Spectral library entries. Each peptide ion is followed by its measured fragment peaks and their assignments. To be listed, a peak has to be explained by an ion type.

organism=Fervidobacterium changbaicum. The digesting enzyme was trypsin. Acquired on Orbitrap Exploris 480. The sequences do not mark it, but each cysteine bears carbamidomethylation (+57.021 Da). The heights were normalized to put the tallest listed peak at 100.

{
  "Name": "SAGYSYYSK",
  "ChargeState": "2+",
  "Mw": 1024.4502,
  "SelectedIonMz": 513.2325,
  "peaks": [[129.066, 2, "int AG"], [129.102, 12, "y1-18"], [130.086, 4, "y1-17"], [131.081, 100, "a2"], [136.076, 43, "immonium Y"], [141.066, 1, "b2-18"], [147.113, 9, "y1"], [159.076, 42, "b2"], [193.097, 12, "int GY-28"], [198.088, 2, "b3-18"], [216.098, 10, "b3"], [216.134, 3, "y2-18"], [221.092, 4, "int GY"], [223.108, 5, "int YS-28"], [234.145, 18, "y2"], [251.103, 8, "int YS"], [290.114, 4, "int GYS-18"], [308.125, 8, "int GYS"], [379.201, 2, "y3-18"], [397.209, 18, "y3"], [471.184, 2, "int GYSY"], [560.269, 9, "y4"], [647.303, 23, "y5"], [810.364, 7, "y6"], [849.376, 3, "y7-18"], [867.388, 35, "y7"], [938.427, 3, "y8"]]
}
Conf.: 99%

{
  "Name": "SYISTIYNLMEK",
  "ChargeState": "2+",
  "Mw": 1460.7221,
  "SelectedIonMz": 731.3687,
  "peaks": [[129.102, 15, "y1-18"], [130.087, 7, "y1-17"], [136.075, 40, "immonium Y"], [147.112, 16, "y1"], [201.123, 19, "int IS"], [223.107, 100, "a2"], [251.102, 51, "b2"], [258.145, 18, "y2-18"], [364.188, 8, "b3"], [407.196, 10, "y3"], [520.282, 7, "y4"], [634.320, 16, "y5"], [797.389, 29, "y6"], [910.477, 7, "y7"], [1011.517, 10, "y8"], [1098.554, 40, "y9"], [1211.616, 18, "y10"]]
}
Conf.: 99%

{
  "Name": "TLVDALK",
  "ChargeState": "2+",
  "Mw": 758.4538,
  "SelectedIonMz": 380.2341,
  "peaks": [[129.102, 14, "y1-18"], [130.086, 5, "y1-17"], [147.113, 21, "y1"], [187.144, 100, "a2"], [215.103, 5, "int VD"], [215.138, 14, "b2"], [260.197, 8, "y2"], [286.139, 30, "int VDA"], [331.234, 12, "y3"], [371.227, 6, "prec-18^2"], [399.224, 4, "int LVDA"], [446.261, 10, "y4"], [545.327, 35, "y5"], [658.416, 7, "y6"]]
}
Conf.: 99%